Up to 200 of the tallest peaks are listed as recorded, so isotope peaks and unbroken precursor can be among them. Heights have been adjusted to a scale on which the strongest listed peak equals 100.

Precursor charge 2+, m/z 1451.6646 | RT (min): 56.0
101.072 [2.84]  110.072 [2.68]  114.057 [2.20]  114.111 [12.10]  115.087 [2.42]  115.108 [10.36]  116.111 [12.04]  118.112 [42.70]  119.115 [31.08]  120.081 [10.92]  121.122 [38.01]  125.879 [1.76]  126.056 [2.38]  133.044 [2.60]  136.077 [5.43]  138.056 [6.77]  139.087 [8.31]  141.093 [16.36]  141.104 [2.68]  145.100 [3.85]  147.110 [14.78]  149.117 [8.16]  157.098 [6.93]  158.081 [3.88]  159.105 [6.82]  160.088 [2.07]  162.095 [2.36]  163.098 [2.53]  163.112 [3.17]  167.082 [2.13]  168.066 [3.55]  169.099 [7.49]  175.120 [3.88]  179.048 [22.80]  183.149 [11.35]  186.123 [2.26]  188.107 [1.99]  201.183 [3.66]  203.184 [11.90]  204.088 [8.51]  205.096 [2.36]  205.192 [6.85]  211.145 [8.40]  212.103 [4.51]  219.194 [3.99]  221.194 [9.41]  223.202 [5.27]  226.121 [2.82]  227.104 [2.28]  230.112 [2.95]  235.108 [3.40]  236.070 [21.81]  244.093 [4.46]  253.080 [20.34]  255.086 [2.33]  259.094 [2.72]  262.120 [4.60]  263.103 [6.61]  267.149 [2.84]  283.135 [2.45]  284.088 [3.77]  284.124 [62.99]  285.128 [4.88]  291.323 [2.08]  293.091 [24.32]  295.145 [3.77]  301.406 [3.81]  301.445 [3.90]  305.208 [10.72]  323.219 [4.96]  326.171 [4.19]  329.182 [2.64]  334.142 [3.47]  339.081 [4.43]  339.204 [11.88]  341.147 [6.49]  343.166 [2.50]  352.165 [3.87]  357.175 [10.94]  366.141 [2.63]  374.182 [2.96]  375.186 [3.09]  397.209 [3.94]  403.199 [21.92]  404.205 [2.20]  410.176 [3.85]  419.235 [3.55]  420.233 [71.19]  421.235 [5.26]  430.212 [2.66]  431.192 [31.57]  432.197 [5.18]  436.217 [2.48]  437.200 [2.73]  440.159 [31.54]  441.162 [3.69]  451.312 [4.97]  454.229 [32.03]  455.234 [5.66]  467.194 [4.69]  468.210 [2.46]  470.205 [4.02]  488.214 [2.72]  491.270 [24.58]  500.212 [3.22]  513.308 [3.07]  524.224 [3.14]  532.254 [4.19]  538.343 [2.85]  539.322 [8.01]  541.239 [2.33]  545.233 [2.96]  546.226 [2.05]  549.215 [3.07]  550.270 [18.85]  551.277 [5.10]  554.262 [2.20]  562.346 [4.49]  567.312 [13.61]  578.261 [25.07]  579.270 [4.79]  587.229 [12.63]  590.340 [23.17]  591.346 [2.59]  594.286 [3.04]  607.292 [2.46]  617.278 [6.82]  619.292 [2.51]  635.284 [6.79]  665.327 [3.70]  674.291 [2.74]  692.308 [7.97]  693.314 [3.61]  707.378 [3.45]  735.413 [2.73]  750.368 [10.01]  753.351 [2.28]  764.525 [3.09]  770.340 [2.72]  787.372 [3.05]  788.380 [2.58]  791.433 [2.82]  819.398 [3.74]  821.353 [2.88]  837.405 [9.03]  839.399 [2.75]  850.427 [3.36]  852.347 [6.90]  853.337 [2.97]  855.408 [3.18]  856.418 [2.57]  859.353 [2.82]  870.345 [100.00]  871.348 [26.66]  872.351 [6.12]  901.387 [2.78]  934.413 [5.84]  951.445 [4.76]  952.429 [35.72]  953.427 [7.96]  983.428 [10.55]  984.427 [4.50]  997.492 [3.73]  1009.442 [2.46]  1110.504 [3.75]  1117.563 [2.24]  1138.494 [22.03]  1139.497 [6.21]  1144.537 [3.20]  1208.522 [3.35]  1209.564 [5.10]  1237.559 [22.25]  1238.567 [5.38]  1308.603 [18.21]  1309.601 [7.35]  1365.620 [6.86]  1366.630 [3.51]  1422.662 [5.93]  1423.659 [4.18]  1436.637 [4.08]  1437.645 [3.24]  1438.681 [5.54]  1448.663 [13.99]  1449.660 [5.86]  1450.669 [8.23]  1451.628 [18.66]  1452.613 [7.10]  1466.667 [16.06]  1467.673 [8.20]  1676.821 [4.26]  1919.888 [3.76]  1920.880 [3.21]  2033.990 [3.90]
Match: [iTRAQ8plex]-N[Deamidated]AVC[Carbamidomethyl]SN[Deamidated]GEVAGTPIQDLPADFFGGC[Carbamidomethyl] 99%
Chemical formula: C117[13C]7H188N31[15N]O44S2 | Matched intensity: 67% | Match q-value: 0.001 | Organism: Penaeus vannamei | Neutral mass: 2901.315 Da | Order not shown by the fragments: P13-I14, Q15-D16, P18-D20
Fragment ions:
y1+	179.048
y2+	236.070
y3+	293.091
y4+	440.159
y5+	587.229
y8+	870.345
y9+	983.428
y13+	1436.637
b1+	420.233
b2+	491.270
b3+	590.340
b4+	750.368
b5+	837.405
b6+	952.429
b7+	1009.442
b8+	1138.494
b9+	1237.559
b10+	1308.603
b11+	1365.620
b12+	1466.667
b14+	1676.821
b16+	1919.888
b5-H2O+	819.398
b6-H2O+	934.413
b12-H2O+	1448.663
a3+	562.346
a8+	1110.504
a9+	1209.564
a12+	1438.681
PI-CO internal	183.149
FG internal	205.096
PI internal	211.145
AGT-H2O internal	212.103
AGT internal	230.112
DF-CO internal	235.108
QD internal	244.093
FGG internal	262.120
DF internal	263.103
FF-CO internal	267.149
PAD internal	284.124
FF internal	295.145
DLP internal	326.171
VAGT internal	329.182
PIQ internal	339.204
FFG internal	352.165
IQD internal	357.175
DLPA internal	397.209
PADF internal	431.192
PIQD internal	454.229
DFFG internal	467.194
PIQDL internal	567.312
PADFF internal	578.261
PADFFG internal	635.284
imm Q	101.072
imm C(cam)	133.044
reporter ion	114.111
reporter ion	115.108
reporter ion	116.111
reporter ion	118.112
reporter ion	119.115
reporter ion	121.122
PAD internal M+1	285.128
b1+ M+1	421.235
PADF internal M+1	432.197
y4+ M+1	441.162
PIQD internal M+1	455.234
b3+ M+1	591.346
y8+ M+1	871.348
y8+ M+2	872.351
b6+ M+1	953.427
y9+ M+1	984.427
b8+ M+1	1139.497
b9+ M+1	1238.567
b10+ M+1	1309.601
b11+ M+1	1366.630
y13+ M+1	1437.645
b12-H2O+ M+1	1449.660
b12-H2O+ M+2	1450.669
b12+ M+1	1467.673
b16+ M+1	1920.880

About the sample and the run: This one is from Penaeus vannamei. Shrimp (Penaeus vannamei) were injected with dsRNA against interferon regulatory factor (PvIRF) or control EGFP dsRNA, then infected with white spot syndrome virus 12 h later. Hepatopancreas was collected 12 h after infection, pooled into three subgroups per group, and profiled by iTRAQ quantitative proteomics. Experimental condition: material: hepatopancreas; treatment: white spot syndrome virus infection; time: 12 h post infection. Proteins were cut into peptides with trypsin. These spectra were measured on Q Exactive HF.